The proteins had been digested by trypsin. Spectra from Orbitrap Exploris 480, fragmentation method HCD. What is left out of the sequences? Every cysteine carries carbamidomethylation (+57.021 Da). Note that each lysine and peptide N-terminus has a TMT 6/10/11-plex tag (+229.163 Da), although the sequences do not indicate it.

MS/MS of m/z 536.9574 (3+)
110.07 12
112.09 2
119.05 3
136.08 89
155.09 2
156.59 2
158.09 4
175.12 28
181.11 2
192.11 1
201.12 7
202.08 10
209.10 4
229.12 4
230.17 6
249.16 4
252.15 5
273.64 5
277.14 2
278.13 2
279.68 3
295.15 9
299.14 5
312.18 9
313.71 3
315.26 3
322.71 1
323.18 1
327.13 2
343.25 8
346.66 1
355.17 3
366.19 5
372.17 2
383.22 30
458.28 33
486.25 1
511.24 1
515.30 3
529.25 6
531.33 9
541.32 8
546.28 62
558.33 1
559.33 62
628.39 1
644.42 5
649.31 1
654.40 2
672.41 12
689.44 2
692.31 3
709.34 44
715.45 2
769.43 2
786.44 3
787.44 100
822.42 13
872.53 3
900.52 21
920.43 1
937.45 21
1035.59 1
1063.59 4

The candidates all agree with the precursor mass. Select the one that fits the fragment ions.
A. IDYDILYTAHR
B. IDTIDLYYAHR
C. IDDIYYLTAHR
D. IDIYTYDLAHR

The answer is IDTIDLYYAHR, option B.

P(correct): 99%
Peak identities: y1+ +R = 175.12; y2+ +H = 312.18; y2++ = 156.59; y3+ +A = 383.22; y3++ = 192.11; y4+ +Y = 546.28; y4++ = 273.64; y5+ +Y = 709.34; y5++ = 355.17; y6+ +L = 822.42; y7+ +D = 937.45; b1+ +I = 343.25; b2+ +D = 458.28; b3+ +T = 559.33; b4+ +I = 672.41; b5+ +D = 787.44; b6+ +L = 900.52; b7+ +Y = 1063.59; y1-NH3+ = 158.09; y2-NH3+ = 295.15; y3-NH3+ = 366.19; y4-NH3+ = 529.25; y5-NH3+ = 692.31; y5-NH3++ = 346.66; y7-NH3+ = 920.43; b3-H2O+ = 541.32; b4-H2O+ = 654.40; b5-H2O+ = 769.43; a1+ = 315.26; a3+ = 531.33; a4+ = 644.42; a6+ = 872.53; a7+ = 1035.59; internal AH-CO = 181.11; internal ID-CO = 201.12; internal AH = 209.10; internal ID = 229.12; internal YY-CO = 299.14; internal YY = 327.13; internal YAH = 372.17; immonium H = 110.07; immonium R-NH3 = 112.09; immonium Y = 136.08; intact tag = 230.17